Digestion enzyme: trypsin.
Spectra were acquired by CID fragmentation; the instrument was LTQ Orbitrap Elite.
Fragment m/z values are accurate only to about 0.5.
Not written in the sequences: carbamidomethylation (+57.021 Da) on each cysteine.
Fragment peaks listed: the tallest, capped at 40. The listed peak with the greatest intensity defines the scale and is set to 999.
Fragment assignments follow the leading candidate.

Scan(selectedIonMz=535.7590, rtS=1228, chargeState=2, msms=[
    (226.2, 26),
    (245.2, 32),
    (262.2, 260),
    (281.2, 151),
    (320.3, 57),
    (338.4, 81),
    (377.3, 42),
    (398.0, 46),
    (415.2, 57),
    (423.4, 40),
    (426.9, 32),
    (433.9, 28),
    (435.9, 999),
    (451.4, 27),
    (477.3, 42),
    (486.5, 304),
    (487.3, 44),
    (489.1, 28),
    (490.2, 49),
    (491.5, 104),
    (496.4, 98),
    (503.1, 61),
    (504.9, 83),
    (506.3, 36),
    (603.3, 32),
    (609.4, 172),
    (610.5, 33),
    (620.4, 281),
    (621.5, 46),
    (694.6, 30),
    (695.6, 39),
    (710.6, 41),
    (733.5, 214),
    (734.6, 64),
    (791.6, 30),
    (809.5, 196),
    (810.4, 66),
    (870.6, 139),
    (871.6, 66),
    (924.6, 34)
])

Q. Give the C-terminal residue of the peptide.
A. That is lysine (K).

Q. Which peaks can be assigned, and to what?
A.
y2 262.2
b3-H2O 320.3
b3 338.4
y3 377.3
a4 423.4
y7++ 435.9
b4 451.4
y8++ 486.5
y4 506.3
y5-NH3 603.3
y5 620.4
y5 isotope 621.5
b6 694.6
y6 733.5
y6 isotope 734.6
b7-H2O 791.6
b7 809.5
b7 isotope 810.4
y7 870.6
y7 isotope 871.6
b8 924.6

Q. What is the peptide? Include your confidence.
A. VTHLNEDDK 99%

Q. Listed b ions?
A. b3, b4, b6, b7 and b8.

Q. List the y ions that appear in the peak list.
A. y2, y3, y4, y5, y6, y7 and y8.